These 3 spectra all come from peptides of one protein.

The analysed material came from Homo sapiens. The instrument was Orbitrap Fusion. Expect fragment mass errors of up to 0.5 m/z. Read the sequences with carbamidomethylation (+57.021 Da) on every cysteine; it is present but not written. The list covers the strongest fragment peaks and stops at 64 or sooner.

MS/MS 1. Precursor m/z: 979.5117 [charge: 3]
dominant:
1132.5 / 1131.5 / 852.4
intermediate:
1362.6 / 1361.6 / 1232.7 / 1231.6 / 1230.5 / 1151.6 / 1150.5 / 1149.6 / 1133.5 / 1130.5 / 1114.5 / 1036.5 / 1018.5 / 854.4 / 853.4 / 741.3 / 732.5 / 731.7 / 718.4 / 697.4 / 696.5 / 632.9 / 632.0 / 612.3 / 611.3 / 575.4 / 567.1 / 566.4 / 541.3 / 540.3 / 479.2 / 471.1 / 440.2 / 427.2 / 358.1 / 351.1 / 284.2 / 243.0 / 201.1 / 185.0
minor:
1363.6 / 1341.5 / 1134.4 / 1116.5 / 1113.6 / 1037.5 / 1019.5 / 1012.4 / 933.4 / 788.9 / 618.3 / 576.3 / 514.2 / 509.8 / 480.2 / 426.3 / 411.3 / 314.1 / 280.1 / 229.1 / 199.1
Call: NHVQPYIPSILEALMVPTSQGFTEVR[+10.0083]
P(correct): 99%
Alternatives: none
Annotation: y(10) = 1131.5, y(10) 13C = 1132.5, b(7) = 852.4, b(7) 13C = 853.4, y(10)++ or b(10)-H2O++ = 566.4, b(12)++ = 696.5, b(11)++ = 632.0, y(11) = 1230.5, y(12) = 1361.6, y(11) 13C = 1231.6, b(10)++ = 575.4, b(10) = 1149.6, y(12) 13C = 1362.6, b(4) = 479.2, b(9) = 1036.5, y(2) = 284.2, b(9)-H2O = 1018.5, b(3) = 351.1, y(1) = 185.0, y(10)-NH3 = 1114.5, y(6) = 718.4, y(8) = 933.4, y(10)-H2O = 1113.6, y(4) = 514.2, b(4) 13C = 480.2, b(5) = 576.3, b(9) 13C = 1037.5

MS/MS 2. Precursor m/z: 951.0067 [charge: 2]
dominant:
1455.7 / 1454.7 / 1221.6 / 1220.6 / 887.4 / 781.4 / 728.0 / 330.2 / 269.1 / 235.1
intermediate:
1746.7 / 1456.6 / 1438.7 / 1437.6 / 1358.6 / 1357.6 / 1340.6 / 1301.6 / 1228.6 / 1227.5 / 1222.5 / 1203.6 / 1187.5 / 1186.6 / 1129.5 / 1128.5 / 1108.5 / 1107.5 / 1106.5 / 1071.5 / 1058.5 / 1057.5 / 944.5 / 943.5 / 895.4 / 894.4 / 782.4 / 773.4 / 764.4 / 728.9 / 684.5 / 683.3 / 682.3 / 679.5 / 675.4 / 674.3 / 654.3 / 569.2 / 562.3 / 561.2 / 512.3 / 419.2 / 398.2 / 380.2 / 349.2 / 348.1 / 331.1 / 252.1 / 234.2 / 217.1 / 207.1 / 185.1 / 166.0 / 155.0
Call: FSLVPHNYGLVLYENK[+8.0142]
P(correct): 99%
Alternatives: none
Annotation: b(3)-H2O = 330.2, b(2) = 235.1, y(12) = 1454.7, y(12) 13C = 1455.7, y(12)++ = 728.0, y(2) = 269.1, y(10) = 1220.6, y(10) 13C = 1221.6, y(1) = 155.0, y(2)-NH3 = 252.1, b(3) = 348.1, b(2)-H2O = 217.1, y(11)++ = 679.5, y(4) = 561.2, a(2) = 207.1, y(5) = 674.3, y(9) = 1106.5, y(8) = 943.5, y(3)-H2O = 380.2, b(11) = 1227.5, y(3) = 398.2, y(6) = 773.4, b(11) 13C = 1228.6, a(4) = 419.2, y(8) 13C = 944.5, b(10) = 1128.5, y(11) = 1357.6, y(4) 13C = 562.3, y(11) 13C = 1358.6, y(5) 13C = 675.4, b(15) = 1746.7, y(10)-NH3 = 1203.6, b(12) or y(11)-NH3 = 1340.6

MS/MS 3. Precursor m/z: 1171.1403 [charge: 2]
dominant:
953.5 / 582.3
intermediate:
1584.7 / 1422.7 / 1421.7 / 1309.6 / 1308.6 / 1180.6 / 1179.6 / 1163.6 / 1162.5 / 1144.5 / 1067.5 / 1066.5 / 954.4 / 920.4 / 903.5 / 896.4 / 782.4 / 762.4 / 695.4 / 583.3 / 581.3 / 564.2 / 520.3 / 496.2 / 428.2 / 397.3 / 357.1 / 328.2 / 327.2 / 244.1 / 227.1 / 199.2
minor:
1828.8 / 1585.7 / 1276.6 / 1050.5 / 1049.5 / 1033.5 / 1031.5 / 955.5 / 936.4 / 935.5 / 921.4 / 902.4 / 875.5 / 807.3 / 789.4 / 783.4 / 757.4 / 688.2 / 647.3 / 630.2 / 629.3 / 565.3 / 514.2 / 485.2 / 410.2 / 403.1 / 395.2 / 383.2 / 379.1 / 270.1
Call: ILTSVDQYLELIGNSLPGTTAK[+8.0142]
P(correct): 99%
Alternatives: none
Annotation: y(6) = 582.3, y(10) = 953.5, y(6) 13C = 583.3, y(10) 13C = 954.4, y(11) = 1066.5, y(12) = 1179.6, y(13) = 1308.6, y(14) = 1421.7, y(6)-H2O = 564.2, y(14) 13C = 1422.7, y(13) 13C = 1309.6, y(12) 13C = 1180.6, y(11) 13C = 1067.5, y(7) = 695.4, y(8) = 782.4, b(2) = 227.1, y(9) = 896.4, y(4) = 428.2, a(2) = 199.2, y(3) = 327.2, b(8) = 920.4, b(4)-H2O = 397.3, b(10)-H2O = 1144.5, b(5)-H2O = 496.2, b(8)-NH3 = 903.5, y(15) = 1584.7, y(12)-H2O++ = 581.3, b(8)-H2O = 902.4, b(8) 13C = 921.4, y(5) = 485.2, y(10)-NH3 = 936.4, y(15) 13C = 1585.7, b(6) = 629.3, b(5) = 514.2, b(7) = 757.4, y(10)-H2O = 935.5, b(9) = 1033.5, y(8) 13C = 783.4, y(4)-H2O = 410.2

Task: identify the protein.
Protein Niban 2 (NIBAN2, Q96TA1).

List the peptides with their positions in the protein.
FSLVPHNYGLVLYENK (89-104), ILTSVDQYLELIGNSLPGTTAK (124-145), NHVQPYIPSILEALMVPTSQGFTEVR (337-362).

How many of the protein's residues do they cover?
Sequence coverage: 64/746 residues, 9%.